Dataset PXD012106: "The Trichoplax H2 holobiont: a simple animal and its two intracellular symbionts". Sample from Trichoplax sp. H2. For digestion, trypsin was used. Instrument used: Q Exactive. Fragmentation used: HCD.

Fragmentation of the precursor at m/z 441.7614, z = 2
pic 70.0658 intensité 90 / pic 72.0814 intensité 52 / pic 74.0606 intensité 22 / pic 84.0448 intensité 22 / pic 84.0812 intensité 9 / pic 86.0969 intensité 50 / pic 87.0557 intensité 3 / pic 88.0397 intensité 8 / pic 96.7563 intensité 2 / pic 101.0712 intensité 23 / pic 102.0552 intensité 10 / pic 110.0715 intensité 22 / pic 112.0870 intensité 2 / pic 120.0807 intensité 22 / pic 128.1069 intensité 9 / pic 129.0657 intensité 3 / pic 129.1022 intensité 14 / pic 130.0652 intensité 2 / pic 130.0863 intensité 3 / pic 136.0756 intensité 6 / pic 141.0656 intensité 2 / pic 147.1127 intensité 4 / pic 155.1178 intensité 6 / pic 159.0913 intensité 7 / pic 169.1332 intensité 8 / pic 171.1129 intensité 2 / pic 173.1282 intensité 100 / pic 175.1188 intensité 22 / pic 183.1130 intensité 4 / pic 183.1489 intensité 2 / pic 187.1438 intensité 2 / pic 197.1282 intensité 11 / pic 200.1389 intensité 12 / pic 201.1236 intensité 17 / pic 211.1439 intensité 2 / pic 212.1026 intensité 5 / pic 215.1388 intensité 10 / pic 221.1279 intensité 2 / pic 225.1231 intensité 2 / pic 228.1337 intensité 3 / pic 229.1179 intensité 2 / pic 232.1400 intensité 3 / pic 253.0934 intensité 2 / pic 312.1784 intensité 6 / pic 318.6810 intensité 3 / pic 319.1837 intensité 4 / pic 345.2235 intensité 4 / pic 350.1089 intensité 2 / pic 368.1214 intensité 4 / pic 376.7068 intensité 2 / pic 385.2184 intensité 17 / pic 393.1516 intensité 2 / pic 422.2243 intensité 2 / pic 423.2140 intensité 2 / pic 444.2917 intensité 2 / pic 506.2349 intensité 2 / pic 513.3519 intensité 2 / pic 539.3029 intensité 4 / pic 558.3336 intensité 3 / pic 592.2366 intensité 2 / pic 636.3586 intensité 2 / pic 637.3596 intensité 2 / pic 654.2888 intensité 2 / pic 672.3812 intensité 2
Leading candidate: LPNNVLGR [0.99]
Explained intensity: 38% | Cleavages seen: 7 of 7 | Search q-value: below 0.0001 | Protein match: Uncharacterized protein (TRIADDRAFT_56433, B3RY44) | Location: 503-510 | Neutral mass: 881.508 Da | Order not fixed by the main ion series: none
Ion assignments:
70.07	imm(P)
72.08	imm(V)
86.10	imm(L/I)
175.12	y1
385.22	y7(2+)
345.22	y3
87.06	imm(N)
558.33	y5
232.14	y2
183.15	a2
672.38	y6
112.09	imm(R-17)
444.29	y4
376.71	y7-17(2+)
211.14	b2